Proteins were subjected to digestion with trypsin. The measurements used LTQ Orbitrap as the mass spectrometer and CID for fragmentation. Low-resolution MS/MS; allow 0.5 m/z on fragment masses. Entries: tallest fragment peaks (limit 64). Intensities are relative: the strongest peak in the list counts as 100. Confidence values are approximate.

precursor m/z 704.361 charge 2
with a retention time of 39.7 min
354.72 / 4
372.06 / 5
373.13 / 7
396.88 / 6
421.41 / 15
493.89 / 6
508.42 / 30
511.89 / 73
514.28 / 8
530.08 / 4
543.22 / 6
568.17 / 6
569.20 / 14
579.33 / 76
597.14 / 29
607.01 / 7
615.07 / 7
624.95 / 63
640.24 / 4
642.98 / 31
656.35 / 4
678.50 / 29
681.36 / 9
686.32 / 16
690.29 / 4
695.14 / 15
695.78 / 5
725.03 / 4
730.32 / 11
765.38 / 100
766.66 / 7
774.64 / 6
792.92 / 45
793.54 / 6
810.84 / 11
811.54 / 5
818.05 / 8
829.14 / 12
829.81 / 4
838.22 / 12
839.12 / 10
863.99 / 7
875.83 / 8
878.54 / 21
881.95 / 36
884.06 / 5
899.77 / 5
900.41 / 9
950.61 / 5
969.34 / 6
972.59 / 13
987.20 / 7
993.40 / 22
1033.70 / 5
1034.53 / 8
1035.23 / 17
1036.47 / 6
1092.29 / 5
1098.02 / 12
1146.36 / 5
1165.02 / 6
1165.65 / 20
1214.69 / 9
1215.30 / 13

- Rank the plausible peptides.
  ELGDDISVASFVR, firm

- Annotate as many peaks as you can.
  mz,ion
421.41,y3
508.42,y4
530.08,b5
579.33,y5
678.50,y6
695.14,precursor-H2O++
730.32,b7
765.38,y7
811.54,b8-H2O
878.54,y8
900.41,b9
969.34,b10-H2O
993.40,y9
1165.65,y11